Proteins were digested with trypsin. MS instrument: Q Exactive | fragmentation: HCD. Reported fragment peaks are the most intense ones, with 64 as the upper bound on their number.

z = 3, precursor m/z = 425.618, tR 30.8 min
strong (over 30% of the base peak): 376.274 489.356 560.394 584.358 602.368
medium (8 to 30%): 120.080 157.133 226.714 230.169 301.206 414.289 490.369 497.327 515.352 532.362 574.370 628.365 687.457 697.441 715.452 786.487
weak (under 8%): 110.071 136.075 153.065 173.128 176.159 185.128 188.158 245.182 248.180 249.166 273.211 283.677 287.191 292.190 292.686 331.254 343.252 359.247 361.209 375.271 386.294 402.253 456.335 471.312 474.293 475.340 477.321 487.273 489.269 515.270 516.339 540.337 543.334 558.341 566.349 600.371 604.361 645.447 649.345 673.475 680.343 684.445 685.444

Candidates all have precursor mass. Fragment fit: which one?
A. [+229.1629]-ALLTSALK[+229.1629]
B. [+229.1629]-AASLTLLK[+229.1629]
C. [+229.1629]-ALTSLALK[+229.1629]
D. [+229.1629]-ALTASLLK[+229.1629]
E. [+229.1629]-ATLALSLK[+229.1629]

C. Tally of matched b and y ions: 8 for A, 5 for B, 10 for C, 7 for D and 7 for E.

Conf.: 99%
Ions assigned:
internal-LA-CO 157.133
internal-LA 185.128
whole tag 230.169
y2 2+ 245.182
a1 273.211
b1 301.206
y1-NH3 359.247
y1 376.274
a2 386.294
b2 414.289
y2 489.356
b3-H2O 497.327
y3 560.394
a4 574.370
b4-H2O 584.358
b4 602.368
y4 673.475
a5 687.457
b5-H2O 697.441
b5 715.452
b6 786.487